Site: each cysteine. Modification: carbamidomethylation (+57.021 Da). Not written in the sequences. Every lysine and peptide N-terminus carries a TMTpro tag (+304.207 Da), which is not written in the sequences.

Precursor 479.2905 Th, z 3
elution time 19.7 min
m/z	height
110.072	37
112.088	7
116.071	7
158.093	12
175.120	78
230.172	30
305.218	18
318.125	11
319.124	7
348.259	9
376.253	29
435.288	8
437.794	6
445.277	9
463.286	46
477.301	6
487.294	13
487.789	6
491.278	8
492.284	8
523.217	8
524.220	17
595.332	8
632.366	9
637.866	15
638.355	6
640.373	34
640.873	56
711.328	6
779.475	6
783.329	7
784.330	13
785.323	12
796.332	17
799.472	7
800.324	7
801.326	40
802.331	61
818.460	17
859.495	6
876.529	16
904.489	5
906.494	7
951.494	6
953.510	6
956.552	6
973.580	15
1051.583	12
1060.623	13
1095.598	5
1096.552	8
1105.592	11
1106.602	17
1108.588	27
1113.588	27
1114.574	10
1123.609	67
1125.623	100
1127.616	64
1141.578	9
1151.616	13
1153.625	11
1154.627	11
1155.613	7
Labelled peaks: 175.120 -> y1 | 779.475 -> y4 | 876.529 -> y5 | 973.580 -> y6 | 487.294 -> y6²⁺ | 1060.623 -> y7 | 376.253 -> b1 | 463.286 -> b2 | 158.093 -> y1-NH3 | 859.495 -> y5-NH3 | 956.552 -> y6-NH3 | 445.277 -> b2-H2O | 348.259 -> a1 | 435.288 -> a2 | 799.472 -> int PPGKD | 112.088 -> immonium R-NH3 | 305.218 -> whole tag
Candidate sequences:
  ASPPGKDR - secure
Mods: only the fixed ones
Chemical formula: C50[13C]14H108N14[15N]4O18
Calculated monoisotopic mass: 1434.8440 Da
Error: +3.9 ppm
Share of listed intensity explained: 25%
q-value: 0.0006
Protein: Spectrin beta chain (Sptbn2, Q68FG2)
Measured neutral mass: 1434.850 Da

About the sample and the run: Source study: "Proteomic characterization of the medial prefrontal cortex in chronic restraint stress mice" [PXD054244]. The biological source of the sample is Mus musculus. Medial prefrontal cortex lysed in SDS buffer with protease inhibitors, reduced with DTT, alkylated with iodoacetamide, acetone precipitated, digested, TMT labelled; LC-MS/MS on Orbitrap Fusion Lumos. Digestion protease: trypsin. Instrument: Orbitrap Fusion Lumos.